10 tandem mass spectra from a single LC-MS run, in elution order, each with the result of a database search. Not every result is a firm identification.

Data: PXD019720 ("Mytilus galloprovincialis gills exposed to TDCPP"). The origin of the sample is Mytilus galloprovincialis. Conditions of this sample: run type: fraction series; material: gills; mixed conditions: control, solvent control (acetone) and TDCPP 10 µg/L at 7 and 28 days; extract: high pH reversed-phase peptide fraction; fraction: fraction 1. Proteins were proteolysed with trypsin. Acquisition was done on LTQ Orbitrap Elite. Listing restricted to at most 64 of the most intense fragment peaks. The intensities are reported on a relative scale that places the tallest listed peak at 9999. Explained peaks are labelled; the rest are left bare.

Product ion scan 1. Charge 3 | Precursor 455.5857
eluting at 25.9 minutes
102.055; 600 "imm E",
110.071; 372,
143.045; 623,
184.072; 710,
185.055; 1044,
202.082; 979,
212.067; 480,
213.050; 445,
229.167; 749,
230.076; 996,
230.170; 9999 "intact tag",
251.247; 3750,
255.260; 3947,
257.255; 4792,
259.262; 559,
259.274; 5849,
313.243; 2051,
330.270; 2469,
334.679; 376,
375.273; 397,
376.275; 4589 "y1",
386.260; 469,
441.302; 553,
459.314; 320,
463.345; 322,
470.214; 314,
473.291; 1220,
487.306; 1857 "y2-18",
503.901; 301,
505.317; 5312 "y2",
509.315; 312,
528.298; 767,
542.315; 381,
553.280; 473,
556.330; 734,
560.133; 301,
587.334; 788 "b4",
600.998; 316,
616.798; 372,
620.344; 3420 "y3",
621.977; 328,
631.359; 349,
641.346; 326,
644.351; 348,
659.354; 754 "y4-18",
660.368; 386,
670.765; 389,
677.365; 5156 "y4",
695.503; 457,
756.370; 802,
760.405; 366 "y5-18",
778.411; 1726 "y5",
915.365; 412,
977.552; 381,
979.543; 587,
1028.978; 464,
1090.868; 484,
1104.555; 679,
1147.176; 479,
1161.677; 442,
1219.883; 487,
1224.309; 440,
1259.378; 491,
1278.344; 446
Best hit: (+229.16)-ATQGTGDEK(+229.16), probability 0.85
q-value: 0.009

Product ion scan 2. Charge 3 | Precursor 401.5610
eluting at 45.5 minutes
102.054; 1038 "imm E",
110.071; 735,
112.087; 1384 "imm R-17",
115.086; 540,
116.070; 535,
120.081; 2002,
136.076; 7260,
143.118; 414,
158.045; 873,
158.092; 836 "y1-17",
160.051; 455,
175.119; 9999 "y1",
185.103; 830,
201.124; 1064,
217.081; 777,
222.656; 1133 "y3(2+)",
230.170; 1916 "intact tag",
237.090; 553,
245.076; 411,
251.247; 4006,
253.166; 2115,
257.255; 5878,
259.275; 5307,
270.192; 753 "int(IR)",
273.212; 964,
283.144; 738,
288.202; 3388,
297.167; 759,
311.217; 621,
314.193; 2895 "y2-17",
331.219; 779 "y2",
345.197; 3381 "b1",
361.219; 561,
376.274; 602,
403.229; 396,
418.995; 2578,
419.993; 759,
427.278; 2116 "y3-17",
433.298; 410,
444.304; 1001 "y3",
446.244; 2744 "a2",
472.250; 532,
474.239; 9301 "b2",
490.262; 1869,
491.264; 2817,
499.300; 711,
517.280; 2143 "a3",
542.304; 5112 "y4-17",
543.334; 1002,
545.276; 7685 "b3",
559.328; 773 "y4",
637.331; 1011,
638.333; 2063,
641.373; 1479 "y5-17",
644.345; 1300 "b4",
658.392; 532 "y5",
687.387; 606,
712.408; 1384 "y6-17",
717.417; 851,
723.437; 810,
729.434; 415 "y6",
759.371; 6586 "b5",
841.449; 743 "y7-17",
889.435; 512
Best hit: (+229.16)-DEAVDIRR, probability 0.99
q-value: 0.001

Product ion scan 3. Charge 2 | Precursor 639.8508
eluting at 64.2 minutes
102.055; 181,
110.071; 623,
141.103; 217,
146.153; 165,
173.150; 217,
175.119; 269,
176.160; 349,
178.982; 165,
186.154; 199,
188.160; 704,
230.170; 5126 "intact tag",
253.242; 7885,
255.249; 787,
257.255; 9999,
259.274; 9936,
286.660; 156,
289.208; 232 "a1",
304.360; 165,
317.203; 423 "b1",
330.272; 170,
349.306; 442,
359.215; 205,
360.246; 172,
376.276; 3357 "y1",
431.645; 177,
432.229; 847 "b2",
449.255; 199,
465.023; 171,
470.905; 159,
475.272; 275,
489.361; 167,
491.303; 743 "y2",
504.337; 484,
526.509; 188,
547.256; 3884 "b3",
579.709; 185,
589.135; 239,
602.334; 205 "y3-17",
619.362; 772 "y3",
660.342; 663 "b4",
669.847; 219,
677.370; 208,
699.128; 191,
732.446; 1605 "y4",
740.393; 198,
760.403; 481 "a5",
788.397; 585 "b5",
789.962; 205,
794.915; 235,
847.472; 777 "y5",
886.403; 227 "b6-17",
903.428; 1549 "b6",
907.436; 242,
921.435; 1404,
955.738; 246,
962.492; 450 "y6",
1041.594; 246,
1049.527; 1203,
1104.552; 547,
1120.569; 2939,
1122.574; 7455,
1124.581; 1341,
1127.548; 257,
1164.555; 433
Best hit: (+229.16)-SDDLQDK(+229.16), probability 0.85
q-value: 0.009

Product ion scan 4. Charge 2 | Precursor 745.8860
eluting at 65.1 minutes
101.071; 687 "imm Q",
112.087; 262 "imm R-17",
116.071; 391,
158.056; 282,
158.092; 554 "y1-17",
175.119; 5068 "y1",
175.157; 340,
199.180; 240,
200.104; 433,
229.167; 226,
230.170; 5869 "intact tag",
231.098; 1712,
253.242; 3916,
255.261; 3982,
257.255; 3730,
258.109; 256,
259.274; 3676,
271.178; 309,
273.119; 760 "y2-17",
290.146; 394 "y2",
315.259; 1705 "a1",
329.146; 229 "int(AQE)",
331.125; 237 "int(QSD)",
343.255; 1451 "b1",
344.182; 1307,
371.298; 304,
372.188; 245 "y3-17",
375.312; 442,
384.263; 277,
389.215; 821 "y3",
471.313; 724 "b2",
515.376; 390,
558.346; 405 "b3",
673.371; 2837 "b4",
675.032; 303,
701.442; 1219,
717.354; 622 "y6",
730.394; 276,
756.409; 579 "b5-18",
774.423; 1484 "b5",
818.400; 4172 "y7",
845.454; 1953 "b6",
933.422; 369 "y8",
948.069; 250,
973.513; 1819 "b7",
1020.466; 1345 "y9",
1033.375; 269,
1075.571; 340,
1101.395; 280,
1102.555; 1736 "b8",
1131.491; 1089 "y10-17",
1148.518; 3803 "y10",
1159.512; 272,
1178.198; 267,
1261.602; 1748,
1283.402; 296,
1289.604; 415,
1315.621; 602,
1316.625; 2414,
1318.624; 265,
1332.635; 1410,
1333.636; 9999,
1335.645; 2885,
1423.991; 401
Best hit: (+229.16)-IQSDTAQEVDR, probability 0.99
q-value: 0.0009

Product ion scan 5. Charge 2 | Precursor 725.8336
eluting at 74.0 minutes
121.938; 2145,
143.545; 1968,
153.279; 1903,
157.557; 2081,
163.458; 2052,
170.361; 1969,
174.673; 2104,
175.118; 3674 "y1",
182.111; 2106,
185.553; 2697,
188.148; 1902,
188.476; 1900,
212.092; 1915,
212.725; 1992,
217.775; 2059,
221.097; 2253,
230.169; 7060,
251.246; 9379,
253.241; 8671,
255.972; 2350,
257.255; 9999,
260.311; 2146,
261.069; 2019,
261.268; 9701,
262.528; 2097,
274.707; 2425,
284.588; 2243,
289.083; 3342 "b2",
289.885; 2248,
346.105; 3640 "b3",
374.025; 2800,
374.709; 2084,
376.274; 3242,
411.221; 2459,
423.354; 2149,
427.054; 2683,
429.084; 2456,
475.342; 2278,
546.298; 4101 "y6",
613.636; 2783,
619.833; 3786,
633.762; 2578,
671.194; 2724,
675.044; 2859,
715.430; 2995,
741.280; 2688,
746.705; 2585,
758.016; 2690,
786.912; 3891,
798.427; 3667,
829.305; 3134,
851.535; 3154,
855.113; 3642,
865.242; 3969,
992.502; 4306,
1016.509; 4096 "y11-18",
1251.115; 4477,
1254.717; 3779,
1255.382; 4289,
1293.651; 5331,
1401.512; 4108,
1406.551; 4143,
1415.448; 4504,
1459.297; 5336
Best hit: (+42.01)-MDGASQTTAGGTVGR, probability 0.35

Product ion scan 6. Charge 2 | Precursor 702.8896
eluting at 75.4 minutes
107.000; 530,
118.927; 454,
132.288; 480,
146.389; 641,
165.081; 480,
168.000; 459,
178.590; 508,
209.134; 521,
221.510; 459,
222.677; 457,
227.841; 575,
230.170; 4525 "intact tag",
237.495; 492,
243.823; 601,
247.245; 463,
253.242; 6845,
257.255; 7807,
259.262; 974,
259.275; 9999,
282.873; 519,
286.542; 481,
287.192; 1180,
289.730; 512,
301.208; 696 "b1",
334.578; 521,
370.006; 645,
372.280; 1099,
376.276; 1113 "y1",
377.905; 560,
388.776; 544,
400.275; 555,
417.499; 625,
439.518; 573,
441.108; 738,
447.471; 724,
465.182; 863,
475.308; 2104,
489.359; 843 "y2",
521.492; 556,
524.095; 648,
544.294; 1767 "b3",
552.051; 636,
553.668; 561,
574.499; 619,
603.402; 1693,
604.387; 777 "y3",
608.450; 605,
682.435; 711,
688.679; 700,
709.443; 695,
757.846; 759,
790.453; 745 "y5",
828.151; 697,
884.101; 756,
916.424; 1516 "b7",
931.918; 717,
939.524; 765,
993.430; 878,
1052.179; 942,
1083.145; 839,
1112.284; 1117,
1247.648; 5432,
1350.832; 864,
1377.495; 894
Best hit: (+229.16)-AQDAADDIK(+229.16), probability 0.80

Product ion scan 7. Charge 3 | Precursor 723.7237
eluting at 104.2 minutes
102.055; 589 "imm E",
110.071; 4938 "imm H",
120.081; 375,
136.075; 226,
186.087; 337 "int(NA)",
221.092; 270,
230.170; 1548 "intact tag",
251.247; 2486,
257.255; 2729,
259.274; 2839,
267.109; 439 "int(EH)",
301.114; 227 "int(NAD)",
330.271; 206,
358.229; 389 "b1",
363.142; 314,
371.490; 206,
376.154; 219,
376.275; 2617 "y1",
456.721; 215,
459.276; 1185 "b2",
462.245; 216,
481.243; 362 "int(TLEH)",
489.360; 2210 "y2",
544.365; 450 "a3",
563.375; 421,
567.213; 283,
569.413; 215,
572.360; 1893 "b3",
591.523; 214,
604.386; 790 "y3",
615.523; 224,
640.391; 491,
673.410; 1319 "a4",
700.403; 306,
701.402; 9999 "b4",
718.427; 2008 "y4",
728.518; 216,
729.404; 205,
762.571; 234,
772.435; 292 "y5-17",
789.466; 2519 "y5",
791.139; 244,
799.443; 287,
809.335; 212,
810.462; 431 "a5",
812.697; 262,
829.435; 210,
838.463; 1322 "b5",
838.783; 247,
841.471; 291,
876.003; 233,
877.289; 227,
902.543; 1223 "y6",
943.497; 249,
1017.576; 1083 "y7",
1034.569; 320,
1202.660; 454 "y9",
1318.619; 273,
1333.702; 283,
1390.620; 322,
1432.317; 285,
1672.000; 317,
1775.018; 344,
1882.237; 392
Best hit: (+229.16)-QTLEHENADLANDLK(+229.16), probability 0.99
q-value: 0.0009

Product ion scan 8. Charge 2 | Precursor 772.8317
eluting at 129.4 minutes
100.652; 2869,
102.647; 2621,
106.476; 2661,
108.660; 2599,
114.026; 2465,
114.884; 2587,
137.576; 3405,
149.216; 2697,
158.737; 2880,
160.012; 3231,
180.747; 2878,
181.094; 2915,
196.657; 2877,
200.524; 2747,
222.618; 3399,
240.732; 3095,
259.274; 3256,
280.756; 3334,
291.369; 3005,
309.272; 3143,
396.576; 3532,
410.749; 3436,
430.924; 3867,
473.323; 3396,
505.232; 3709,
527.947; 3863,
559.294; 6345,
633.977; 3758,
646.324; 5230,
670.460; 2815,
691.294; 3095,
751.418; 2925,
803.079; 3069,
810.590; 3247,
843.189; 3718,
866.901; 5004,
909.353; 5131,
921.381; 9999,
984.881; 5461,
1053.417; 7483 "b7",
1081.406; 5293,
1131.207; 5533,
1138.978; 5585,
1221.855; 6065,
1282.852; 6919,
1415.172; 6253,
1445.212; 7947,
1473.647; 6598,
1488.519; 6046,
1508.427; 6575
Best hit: (+229.16)-M(+15.99)SESDEEETSR, probability 0.45

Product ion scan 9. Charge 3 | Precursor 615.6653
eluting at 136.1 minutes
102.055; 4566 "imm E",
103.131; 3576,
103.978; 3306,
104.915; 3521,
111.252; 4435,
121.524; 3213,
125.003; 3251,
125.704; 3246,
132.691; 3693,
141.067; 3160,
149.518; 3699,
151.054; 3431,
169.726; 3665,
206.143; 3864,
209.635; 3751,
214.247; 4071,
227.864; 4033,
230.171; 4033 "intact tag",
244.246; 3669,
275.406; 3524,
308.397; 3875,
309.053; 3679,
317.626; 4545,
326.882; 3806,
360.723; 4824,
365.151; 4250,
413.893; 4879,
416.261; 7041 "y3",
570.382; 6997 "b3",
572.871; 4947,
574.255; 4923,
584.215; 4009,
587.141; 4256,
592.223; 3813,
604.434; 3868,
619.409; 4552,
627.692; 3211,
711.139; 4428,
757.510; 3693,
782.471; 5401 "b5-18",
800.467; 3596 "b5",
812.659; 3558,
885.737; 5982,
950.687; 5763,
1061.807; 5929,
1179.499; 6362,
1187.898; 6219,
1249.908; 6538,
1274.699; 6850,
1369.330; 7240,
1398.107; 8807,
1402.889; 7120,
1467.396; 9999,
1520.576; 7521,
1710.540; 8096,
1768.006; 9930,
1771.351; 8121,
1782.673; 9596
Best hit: (+229.16)-VIQETEEEIEIQR, probability 0.25

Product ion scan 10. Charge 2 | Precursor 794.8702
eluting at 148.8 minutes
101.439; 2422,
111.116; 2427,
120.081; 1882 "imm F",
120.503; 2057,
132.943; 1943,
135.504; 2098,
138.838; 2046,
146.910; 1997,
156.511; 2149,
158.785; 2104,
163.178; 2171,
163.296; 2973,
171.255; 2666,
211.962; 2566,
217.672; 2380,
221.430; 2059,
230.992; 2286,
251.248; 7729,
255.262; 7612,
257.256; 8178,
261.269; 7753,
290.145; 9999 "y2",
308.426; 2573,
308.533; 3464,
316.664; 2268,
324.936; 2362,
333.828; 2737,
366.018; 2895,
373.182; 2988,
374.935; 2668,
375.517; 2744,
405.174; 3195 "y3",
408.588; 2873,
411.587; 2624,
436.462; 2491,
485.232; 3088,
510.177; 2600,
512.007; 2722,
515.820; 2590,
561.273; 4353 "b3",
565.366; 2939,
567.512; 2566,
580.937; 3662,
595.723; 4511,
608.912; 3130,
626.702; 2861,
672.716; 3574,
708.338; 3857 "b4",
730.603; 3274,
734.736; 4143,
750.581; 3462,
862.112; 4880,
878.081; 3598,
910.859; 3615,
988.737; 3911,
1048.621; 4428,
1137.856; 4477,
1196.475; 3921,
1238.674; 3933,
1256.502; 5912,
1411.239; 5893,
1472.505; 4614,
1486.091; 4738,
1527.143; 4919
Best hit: (+229.16)-DTDFTIFDDDR, probability 0.90
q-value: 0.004